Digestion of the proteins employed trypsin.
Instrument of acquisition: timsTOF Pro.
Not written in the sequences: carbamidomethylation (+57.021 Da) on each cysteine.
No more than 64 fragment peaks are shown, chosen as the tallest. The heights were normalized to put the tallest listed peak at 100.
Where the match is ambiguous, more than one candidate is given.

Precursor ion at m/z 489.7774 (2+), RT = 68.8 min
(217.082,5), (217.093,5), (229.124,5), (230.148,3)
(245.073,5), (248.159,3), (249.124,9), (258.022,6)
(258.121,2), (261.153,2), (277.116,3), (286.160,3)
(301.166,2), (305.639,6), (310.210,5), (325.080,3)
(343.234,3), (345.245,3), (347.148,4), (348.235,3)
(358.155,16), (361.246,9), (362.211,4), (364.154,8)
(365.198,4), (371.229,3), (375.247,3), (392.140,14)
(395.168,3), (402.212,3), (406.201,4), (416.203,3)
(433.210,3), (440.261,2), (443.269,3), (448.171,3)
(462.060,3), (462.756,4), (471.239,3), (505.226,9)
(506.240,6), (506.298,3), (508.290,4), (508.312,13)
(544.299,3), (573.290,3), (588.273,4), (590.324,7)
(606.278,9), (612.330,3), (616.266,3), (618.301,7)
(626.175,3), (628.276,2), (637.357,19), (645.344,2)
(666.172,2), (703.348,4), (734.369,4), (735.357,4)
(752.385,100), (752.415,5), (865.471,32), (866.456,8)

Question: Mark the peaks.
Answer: 230.15 y2-18, 248.16 y2, 343.23 y3-18, 361.25 y3, 362.21 int(FLT), 471.24 b4, 508.31 y4, 637.36 y5, 734.37 y6-18, 735.36 y6-17, 752.39 y6, 865.47 y7

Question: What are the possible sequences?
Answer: ILDEFLTK (0.99)